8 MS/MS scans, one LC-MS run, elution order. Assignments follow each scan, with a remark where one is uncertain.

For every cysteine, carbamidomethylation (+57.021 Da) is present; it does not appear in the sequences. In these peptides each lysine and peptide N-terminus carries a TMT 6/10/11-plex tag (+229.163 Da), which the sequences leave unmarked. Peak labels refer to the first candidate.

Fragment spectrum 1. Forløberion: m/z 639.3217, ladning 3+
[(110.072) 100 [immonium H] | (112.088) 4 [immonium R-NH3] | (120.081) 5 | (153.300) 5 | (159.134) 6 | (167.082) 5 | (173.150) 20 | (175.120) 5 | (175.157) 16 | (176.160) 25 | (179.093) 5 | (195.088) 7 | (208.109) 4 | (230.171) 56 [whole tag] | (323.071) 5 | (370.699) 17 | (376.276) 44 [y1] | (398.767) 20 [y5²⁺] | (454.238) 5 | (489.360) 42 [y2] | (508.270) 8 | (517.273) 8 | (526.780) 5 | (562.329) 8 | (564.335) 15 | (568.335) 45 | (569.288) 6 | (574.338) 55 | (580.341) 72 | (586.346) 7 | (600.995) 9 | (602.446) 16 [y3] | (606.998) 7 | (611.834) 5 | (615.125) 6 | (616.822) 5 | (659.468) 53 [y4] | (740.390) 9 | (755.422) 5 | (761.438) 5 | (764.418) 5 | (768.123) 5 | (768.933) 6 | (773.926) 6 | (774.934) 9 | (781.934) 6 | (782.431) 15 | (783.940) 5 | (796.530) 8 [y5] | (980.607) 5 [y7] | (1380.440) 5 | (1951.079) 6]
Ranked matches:
- S(ph)RESS(ph)PSHGLLK - 45%
- S(ph)RES(ph)SPSHGLLK - 25%
- SRES(ph)S(ph)PSHGLLK - 20%

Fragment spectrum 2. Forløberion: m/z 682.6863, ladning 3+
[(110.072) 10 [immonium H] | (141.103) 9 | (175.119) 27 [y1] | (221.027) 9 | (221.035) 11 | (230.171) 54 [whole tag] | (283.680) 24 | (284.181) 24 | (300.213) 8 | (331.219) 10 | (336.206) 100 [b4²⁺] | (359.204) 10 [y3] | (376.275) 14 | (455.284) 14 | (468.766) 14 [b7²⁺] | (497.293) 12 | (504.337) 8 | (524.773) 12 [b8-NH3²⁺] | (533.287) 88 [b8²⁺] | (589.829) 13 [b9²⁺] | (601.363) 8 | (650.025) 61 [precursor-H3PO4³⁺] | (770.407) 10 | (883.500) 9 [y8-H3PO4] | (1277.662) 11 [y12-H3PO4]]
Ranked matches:
- ARVDHGAEIITQS(ph)PSR - 65%
- ARVDHGAEIIT(ph)QSPSR - 20%

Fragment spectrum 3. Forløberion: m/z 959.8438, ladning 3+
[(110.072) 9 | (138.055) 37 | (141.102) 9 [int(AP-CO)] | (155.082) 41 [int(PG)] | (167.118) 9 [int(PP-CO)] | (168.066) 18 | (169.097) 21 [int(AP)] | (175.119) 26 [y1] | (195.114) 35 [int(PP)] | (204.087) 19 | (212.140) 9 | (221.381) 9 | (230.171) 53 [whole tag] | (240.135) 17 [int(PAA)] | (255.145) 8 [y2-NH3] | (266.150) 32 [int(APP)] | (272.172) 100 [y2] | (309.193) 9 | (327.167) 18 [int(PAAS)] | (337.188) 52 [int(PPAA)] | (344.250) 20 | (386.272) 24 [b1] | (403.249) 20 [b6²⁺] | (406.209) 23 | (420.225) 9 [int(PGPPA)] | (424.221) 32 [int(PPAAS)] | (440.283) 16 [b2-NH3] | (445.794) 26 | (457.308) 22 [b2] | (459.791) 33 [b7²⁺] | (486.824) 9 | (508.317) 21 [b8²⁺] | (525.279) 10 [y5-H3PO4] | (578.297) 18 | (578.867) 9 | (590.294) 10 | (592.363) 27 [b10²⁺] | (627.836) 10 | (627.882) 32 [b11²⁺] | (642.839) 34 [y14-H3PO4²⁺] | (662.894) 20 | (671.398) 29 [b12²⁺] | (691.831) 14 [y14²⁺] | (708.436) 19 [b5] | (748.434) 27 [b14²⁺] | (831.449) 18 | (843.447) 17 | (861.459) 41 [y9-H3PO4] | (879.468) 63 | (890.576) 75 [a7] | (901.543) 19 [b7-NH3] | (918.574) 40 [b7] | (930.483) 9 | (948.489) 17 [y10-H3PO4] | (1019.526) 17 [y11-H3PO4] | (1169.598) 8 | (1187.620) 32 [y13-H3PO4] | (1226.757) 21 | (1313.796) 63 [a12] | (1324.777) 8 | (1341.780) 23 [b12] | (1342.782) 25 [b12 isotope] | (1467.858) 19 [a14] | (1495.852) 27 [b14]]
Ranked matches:
- RAPPGPLPPAASPGPPAASPPAAPSS(ph)PR - 70%
- RAPPGPLPPAASPGPPAAS(ph)PPAAPSSPR - 20%
- RAPPGPLPPAASPGPPAASPPAAPS(ph)SPR - 5%

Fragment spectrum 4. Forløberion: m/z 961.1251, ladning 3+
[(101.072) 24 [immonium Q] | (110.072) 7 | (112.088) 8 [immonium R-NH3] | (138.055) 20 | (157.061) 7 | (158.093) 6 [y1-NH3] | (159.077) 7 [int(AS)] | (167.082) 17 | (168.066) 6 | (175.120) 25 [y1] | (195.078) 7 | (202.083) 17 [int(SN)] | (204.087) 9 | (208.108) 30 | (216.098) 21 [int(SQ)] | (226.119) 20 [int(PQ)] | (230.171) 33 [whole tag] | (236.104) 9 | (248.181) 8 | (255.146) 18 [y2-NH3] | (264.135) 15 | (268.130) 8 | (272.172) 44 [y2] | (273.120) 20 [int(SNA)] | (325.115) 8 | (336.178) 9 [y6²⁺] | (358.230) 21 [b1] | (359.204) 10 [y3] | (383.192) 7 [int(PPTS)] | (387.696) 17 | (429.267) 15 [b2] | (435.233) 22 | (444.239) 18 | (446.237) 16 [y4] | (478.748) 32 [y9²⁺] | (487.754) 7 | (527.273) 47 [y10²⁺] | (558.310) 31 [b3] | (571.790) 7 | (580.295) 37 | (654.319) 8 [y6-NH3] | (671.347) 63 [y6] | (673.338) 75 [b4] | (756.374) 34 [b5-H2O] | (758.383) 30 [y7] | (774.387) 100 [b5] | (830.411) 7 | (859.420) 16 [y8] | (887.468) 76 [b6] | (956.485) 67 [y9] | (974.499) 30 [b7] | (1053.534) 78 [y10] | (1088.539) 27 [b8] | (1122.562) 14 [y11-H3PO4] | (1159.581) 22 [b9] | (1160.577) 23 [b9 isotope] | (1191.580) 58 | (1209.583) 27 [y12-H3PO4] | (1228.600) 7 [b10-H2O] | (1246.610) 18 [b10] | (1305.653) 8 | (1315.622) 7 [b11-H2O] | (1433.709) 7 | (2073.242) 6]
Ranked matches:
- QAEDTISNASSQLSS(ph)PPTSPQSSPR - 95%

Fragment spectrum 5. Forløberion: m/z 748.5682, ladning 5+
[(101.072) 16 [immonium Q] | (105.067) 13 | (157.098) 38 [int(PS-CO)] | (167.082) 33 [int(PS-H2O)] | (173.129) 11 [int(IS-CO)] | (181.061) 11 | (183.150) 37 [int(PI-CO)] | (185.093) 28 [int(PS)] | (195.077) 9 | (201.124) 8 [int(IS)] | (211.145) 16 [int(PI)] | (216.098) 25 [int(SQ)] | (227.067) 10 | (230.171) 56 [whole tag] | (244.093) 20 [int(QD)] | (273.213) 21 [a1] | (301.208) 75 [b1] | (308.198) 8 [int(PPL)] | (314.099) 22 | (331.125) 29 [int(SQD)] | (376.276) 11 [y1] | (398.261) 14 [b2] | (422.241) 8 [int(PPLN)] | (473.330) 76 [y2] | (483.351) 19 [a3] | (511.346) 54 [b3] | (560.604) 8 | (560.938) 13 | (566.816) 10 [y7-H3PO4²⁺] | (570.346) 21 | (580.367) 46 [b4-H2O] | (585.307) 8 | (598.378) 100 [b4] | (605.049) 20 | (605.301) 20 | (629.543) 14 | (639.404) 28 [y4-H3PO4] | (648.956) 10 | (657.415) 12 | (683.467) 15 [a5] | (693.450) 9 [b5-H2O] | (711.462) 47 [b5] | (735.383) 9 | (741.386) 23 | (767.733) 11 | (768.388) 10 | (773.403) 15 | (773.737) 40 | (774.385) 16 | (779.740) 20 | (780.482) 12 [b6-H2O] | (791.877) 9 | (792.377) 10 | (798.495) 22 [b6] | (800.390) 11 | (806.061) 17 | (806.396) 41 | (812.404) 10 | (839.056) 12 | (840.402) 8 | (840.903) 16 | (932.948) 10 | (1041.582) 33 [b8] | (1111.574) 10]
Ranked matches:
- APISLSQDPSPPLNGSTTSCGPDRRT(ph)PS(ph)PK - 20%
- APISLSQDPS(ph)PPLNGSTTSCGPDRRT(ph)PSPK - 20%
- APISLSQDPS(ph)PPLNGSTTSCGPDRRTPS(ph)PK - 15%
- APISLSQDPSPPLNGSTTS(ph)CGPDRRT(ph)PSPK - 5%

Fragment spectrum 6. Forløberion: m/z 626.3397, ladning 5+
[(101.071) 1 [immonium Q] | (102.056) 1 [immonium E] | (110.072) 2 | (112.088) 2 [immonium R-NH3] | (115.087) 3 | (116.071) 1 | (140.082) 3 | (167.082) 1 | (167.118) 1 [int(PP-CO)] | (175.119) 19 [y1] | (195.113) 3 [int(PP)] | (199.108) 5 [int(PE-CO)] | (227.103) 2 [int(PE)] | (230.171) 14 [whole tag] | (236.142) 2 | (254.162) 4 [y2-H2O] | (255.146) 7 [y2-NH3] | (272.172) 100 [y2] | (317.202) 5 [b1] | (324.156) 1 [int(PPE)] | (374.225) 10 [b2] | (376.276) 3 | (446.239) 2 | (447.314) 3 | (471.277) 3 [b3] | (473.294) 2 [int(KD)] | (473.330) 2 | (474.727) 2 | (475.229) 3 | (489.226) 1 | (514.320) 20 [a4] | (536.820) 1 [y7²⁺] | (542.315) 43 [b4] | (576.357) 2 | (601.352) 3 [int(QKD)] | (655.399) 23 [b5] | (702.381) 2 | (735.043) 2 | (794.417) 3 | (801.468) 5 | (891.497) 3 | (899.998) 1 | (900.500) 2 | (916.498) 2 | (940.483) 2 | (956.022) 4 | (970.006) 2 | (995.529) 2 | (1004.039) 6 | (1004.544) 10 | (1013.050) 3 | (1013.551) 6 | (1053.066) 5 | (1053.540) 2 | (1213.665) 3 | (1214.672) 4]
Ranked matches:
- SGPALPPEGTLARS(ph)PSIDSIQKDPR - 50%
- SGPALPPEGT(ph)LARSPSIDSIQKDPR - 25%
- SGPALPPEGTLARSPS(ph)IDSIQKDPR - 15%

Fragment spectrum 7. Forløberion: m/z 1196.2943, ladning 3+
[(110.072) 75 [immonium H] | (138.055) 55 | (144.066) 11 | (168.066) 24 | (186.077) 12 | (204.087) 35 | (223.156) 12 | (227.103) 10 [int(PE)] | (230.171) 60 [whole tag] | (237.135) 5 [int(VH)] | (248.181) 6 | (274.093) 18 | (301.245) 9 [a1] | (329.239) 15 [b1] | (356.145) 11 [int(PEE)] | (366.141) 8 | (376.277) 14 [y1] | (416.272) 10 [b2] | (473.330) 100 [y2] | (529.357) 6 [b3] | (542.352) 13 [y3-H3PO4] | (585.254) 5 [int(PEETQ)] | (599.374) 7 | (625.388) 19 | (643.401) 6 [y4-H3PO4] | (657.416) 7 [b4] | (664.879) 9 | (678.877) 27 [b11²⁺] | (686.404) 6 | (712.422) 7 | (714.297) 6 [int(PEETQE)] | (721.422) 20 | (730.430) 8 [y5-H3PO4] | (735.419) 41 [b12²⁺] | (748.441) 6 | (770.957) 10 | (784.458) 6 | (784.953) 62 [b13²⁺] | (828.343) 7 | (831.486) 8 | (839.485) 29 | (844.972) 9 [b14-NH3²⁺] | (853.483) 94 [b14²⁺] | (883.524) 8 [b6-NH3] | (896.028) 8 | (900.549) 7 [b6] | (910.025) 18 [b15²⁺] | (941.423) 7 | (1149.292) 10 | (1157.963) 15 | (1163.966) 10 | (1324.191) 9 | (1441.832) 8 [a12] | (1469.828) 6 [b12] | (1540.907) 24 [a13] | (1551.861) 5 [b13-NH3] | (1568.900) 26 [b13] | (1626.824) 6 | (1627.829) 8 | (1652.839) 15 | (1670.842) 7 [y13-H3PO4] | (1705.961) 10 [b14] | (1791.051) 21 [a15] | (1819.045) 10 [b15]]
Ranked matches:
- VSIQSRPGSSQLVHIPEETQENISTS(ph)PK - 95%

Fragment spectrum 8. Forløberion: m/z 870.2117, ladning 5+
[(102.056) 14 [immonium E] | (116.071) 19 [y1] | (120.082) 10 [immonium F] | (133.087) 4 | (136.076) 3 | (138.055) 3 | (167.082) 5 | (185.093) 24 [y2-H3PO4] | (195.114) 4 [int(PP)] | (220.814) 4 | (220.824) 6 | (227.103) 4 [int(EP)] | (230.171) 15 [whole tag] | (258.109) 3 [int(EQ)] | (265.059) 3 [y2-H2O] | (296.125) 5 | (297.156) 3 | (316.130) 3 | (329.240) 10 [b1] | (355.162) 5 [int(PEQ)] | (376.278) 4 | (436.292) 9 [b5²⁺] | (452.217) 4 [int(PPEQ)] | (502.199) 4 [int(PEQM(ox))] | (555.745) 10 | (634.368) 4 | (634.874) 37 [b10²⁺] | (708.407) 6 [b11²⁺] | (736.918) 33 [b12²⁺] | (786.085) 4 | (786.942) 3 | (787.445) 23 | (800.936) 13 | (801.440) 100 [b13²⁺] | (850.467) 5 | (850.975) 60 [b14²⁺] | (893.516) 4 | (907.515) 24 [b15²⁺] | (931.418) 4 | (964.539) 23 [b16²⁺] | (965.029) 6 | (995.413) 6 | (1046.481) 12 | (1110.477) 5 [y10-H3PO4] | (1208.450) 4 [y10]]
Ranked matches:
- VGGAKPAGGDFGEVLNSTANATSTM(ox)TTEPPPEQM(ox)TES(ph)P - 85%

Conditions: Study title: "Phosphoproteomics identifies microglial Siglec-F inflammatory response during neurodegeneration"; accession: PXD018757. Sample source (organism): Mus musculus. The proteins were cleaved with trypsin. Fragmentation was carried out by HCD.